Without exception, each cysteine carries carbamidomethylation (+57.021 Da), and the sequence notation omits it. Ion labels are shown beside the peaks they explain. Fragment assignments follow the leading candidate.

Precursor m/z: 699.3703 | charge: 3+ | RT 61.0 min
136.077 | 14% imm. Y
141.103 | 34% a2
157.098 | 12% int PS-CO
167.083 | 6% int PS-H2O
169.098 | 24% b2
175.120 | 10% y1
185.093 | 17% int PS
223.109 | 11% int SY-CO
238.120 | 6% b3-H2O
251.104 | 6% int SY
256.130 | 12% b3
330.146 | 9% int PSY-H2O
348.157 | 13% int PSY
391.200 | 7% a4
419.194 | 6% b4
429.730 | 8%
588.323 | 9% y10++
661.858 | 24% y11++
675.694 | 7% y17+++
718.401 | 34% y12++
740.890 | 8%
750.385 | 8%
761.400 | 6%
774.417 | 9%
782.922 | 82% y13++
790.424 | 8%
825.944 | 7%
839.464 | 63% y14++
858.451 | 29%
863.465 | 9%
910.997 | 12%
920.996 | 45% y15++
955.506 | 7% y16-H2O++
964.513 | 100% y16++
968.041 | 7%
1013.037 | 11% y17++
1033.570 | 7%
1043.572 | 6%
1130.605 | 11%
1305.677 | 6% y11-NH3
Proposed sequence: APSYIEIFGRTMQLNLSR
Est. probability: 99%
Modifications: none
Theoretical neutral mass: 2095.0884 Da
Precursor error: +0.3 ppm
Neutral mass: 2095.089 Da

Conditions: Digestion protease: trypsin. The instrument was Orbitrap Exploris 480, and the fragmentation method was HCD.